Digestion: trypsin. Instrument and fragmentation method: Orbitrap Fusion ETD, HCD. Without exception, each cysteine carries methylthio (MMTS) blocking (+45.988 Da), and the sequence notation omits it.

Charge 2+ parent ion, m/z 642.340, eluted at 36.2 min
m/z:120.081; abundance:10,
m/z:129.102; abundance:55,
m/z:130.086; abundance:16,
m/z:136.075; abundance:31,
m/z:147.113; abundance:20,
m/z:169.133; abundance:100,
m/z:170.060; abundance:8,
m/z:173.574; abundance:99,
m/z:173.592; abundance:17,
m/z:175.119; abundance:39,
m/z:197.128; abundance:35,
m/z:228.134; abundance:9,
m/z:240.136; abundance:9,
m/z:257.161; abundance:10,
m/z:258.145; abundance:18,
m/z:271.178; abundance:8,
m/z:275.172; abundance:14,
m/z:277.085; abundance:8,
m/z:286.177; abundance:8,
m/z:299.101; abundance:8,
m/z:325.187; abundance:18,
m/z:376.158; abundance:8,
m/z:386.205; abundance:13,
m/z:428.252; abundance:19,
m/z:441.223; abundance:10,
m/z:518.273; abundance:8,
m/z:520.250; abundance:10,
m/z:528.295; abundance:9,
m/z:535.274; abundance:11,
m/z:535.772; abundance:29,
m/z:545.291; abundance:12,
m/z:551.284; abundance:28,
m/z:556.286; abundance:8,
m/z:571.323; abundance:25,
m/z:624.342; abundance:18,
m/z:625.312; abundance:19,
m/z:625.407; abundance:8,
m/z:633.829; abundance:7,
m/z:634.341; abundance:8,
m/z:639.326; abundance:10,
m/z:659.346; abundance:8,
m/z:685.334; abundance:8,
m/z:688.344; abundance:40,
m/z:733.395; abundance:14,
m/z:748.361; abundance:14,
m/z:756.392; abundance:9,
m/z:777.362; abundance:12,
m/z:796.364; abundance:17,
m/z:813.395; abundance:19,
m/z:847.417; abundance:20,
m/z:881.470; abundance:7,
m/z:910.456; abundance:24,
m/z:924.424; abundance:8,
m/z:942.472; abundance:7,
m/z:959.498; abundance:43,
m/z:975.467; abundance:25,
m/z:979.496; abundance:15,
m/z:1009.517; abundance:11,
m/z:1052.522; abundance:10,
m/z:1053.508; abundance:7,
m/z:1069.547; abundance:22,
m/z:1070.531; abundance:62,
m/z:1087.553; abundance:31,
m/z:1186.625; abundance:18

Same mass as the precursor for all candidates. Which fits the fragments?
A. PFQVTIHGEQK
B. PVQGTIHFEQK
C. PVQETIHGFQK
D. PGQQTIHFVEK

B, which is PVQGTIHFEQK. A count of matched b and y ions gives 4 for A, 11 for B, 8 for C and 3 for D.

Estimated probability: 99%
Marked peaks: 120.081 imm F; 129.102 y1-H2O; 130.086 y1-NH3; 147.113 y1; 169.133 a2; 197.128 b2; 228.134 internal VQ; 257.161 y2-H2O; 258.145 y2-NH3; 275.172 y2; 325.187 b3; 386.205 y3-H2O; 535.274 y9-H2O++; 535.772 y9-NH3++; 551.284 y4; 633.829 precursor-NH3++; 688.344 y5; 733.395 b7; 942.472 y8-NH3; 959.498 y8; 1009.517 b9; 1069.547 y9-H2O; 1070.531 y9-NH3; 1087.553 y9; 1186.625 y10